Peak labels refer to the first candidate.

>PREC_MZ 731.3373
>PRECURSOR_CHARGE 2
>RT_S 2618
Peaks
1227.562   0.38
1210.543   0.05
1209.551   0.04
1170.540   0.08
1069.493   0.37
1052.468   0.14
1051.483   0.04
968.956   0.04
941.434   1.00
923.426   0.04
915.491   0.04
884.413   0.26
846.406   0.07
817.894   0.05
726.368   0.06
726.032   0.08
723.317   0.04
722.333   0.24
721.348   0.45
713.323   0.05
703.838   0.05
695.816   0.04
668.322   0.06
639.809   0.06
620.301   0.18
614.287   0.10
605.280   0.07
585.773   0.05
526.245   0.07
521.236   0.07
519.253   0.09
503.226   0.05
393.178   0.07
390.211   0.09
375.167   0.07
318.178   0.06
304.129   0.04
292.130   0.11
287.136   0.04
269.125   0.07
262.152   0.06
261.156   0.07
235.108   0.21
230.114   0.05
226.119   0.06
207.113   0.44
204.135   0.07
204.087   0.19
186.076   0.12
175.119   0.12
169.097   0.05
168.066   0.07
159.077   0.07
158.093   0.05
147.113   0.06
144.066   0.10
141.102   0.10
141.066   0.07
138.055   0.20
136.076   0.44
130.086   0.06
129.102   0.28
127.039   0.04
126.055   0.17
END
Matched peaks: Imm-Y = 136.08, internal-GT-18 = 141.07, y_1-17 = 158.09, internal-GT = 159.08, y_1 = 175.12, a_2 = 207.11, internal-TQ = 230.11, b_2 = 235.11, y_2 = 262.15, internal-GTQ-18 = 269.13, internal-GTQ = 287.14, b_3 = 292.13, b_4-18 = 375.17, y_3 = 390.21, b_4 = 393.18, b_5-18 = 503.23, y_4 = 519.25, b_5 = 521.24, y_9-18^2+ = 526.25, y_10^2+ = 585.77, y_11-18^2+ = 605.28, y_11^2+ = 614.29, y_5 = 620.30, y_12^2+ = 695.82, y_6 = 721.35, parent-18^2+ = 722.33, b_7-18 = 723.32, y_7 = 884.41, y_8-18 = 923.43, y_8 = 941.43, y_9-18 = 1051.48, y_9-17 = 1052.47, y_9 = 1069.49, y_10 = 1170.54, y_11-18 = 1209.55, y_11-17 = 1210.54, y_11 = 1227.56
Peptide matches:
  AYGTQGYTTEQSR (0.99)
Modifications: none; Elemental formula: C61H92N18O24; Intensity explained: 72%; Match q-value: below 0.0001; Protein: KETTIN (Bmkettin, Q8T103); Species: Bombyx mori; Neutral mass: 1460.660 Da; Stretches of unproven order: none

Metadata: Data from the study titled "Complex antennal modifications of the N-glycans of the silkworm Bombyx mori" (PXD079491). The sample comes from Bombyx mori. Sample conditions: extract: HILIC glycopeptide enrichment, trypsin in-solution digest. The digesting enzyme was trypsin. Fragment spectra were generated by HCD and measured on Q Exactive HF.